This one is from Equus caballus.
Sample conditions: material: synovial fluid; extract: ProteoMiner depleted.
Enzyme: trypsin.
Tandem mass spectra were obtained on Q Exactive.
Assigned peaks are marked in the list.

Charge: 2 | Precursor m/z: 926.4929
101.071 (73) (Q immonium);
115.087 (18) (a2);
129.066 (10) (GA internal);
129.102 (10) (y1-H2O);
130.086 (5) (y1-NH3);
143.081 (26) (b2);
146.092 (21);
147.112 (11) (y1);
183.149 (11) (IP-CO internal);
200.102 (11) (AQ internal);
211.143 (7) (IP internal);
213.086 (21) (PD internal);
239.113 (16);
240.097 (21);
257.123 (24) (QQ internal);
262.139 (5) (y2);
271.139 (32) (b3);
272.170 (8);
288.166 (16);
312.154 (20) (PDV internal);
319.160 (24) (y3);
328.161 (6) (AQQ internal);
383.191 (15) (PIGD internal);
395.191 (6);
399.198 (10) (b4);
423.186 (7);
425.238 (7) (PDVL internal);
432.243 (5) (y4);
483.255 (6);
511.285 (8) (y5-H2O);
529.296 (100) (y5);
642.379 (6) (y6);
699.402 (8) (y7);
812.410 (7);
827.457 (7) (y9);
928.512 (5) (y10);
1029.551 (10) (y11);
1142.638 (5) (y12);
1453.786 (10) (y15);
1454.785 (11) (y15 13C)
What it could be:
#1 AAQQPDVLTTGAGIPIGDK | high
Mods: none
Calculated mass: 1850.9738 Da
Precursor mass error: -1.4 ppm
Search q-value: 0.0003
From protein: Catalase (CAT, F7D854)
Position in protein: 56-74
Organism: Equus caballus
Stretches of unproven order: P5-V7, G11-A12